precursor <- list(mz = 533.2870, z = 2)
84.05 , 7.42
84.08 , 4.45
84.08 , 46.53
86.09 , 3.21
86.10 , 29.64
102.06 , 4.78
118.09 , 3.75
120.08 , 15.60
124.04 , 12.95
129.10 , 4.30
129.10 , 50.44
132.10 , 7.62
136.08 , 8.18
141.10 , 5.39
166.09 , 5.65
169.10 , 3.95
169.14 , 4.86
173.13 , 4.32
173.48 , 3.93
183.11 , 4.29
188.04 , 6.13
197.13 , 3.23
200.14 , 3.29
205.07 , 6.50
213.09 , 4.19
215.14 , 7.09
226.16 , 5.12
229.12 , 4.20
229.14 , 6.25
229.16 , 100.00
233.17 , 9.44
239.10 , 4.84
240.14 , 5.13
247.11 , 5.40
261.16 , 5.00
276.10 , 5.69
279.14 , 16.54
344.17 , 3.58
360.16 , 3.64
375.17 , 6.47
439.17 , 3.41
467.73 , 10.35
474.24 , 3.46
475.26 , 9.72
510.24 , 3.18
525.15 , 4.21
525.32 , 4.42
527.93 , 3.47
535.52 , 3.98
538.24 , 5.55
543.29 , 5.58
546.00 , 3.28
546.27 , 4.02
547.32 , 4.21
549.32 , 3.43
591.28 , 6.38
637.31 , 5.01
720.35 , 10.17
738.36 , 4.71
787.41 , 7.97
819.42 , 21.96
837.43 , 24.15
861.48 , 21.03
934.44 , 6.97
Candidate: VM[Oxidation]QYVTVPL
Certainty: 99%
Next best: none in contention
PTMs: oxidation on M2 | Elemental formula: C49H80N10O14S | Calculated monoisotopic mass: 1064.5576 Da | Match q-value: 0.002 | Source protein: MAP7 domain-containing protein 3 (MAP7D3, Q8IWC1) | Residues: 253-261 | Species: Homo sapiens | Observed mass: 1064.559 Da
Interpreted peaks: 132.10 = y1, 229.16 = y2, 247.11 = b2, 375.17 = b3, 538.24 = b4, 637.31 = b5, 738.36 = b6, 837.43 = b7, 183.11 = b2-CH4SO, 720.35 = b6-H2O, 819.42 = b7-H2O, 510.24 = a4, 439.17 = internal-M[Oxidation]QY, 84.05 = imm. Q-NH3, 86.10 = imm. L/I, 136.08 = imm. Y
Likely also present: FLESNPVM[Oxidation]I, charge 2, m/z 533.27; its peaks: 261.16 = b2, 279.14 = y2, 475.26 = y4, 591.28 = b5, 787.41 = b7, 934.44 = b8

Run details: Sample origin: Homo sapiens. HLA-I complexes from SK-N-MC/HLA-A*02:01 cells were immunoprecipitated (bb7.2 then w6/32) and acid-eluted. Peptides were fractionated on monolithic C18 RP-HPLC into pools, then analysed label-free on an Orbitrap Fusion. Experimental condition: run type: fraction series; strain: SK-N-MC expressing HLA-A*02:01; material: cells; health: Ewing sarcoma; treatment: interferon gamma; dose: 100 IU/mL; time: 24 h; extract: HLA class I peptides (bb7.2 immunoprecipitation); fraction: 5. The peptides under study were measured in the absence of a protease digestion step. Instrument and fragmentation method: Orbitrap Fusion, HCD.